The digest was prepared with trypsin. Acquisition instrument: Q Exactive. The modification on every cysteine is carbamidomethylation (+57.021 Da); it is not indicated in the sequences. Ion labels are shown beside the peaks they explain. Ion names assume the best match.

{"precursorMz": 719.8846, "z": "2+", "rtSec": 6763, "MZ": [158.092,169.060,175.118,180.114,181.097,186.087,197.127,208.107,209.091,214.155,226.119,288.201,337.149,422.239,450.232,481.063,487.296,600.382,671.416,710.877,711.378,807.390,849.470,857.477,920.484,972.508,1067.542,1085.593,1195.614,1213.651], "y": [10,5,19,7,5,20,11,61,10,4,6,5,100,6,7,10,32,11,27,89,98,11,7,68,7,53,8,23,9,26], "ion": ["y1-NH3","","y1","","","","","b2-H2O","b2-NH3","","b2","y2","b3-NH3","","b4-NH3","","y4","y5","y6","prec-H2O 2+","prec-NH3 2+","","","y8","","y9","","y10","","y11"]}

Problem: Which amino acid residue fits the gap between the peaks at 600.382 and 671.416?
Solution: The distance between the peaks is 71.034, which fits the residue mass of alanine (A), 71.037.

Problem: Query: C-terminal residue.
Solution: R = arginine.

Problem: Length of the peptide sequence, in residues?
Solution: Number of residues: 13.

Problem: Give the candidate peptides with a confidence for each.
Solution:
1. QPQLDGEAIAQLR | confident, 99%

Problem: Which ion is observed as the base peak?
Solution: Ion: b3-NH3. m/z: 337.149. Corresponds to the first 3 residues (QPQ), charge 1+ after loss of ammonia.

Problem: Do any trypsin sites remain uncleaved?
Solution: None.

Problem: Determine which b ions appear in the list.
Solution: b2.

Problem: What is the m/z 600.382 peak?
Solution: For m/z 600.382, the assignment is y5: the last 5 residues (IAQLR), charge 1+.